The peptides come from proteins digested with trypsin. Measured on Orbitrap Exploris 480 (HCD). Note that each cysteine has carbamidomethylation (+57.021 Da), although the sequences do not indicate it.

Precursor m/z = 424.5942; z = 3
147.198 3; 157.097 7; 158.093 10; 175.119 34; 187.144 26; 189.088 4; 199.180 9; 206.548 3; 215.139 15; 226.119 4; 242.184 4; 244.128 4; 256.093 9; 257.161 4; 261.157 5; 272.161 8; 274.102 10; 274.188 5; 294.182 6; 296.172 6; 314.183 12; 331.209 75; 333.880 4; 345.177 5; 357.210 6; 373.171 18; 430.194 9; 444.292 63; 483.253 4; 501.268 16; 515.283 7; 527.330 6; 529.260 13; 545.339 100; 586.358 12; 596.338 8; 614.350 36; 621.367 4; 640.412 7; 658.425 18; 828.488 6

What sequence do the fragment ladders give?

The precursor's neutral mass is 1270.761 Da, given m/z 424.5942 and charge 3+.

y series | from C-terminus | start H2O + H+ (19.018):
y1 175.119: +156.101 = R
y2 274.188: +99.069 = V
y3 331.209: +57.021 = G
y4 444.292: +113.083 = L/I
y5 545.339: +101.047 = T
y6 658.425: +113.086 = L/I
Remaining mass between the last y ion and MH+: 613.34 = a gap, left open

Take a proton (1.007) as the start and read the b series from the N-terminus:
b2 242.184: +241.177 = maybe K + L/I; order not shown
b3 357.210: +115.026 = D
b5 515.283: +158.073 = maybe A + S, or G + T; order not shown
b6 614.350: +99.067 = V
b8 828.488: +214.138 = maybe L/I + T; order not shown

Reading, N- to C-terminus: {241.177}D{158.073}VLTLGVR (unresolved stretches are given as masses). Leu and Ile weigh the same, so both are written L.

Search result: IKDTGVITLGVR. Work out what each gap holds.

241.177 Da is IK, whose residues add up to 241.179.
158.073 Da is TG, whose residues add up to 158.069.
Its calculated mass is 1270.761 Da, and the precursor gives 1270.761.

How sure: 0.99
Peaks accounted for: 175.119 y1 | 274.188 y2 | 331.209 y3 | 444.292 y4 | 545.339 y5 | 658.425 y6 | 242.184 b2 | 357.210 b3 | 515.283 b5 | 614.350 b6 | 828.488 b8 | 158.093 y1-NH3 | 257.161 y2-NH3 | 314.183 y3-NH3 | 527.330 y5-H2O | 640.412 y6-H2O | 596.338 b6-H2O | 586.358 a6 | 157.097 internal-GV | 187.144 internal-IT-CO | 215.139 internal-IT | 244.128 internal-KD | 256.093 internal-DTG-H2O | 272.161 internal-TLG | 274.102 internal-DTG | 345.177 internal-KDT | 373.171 internal-DTGV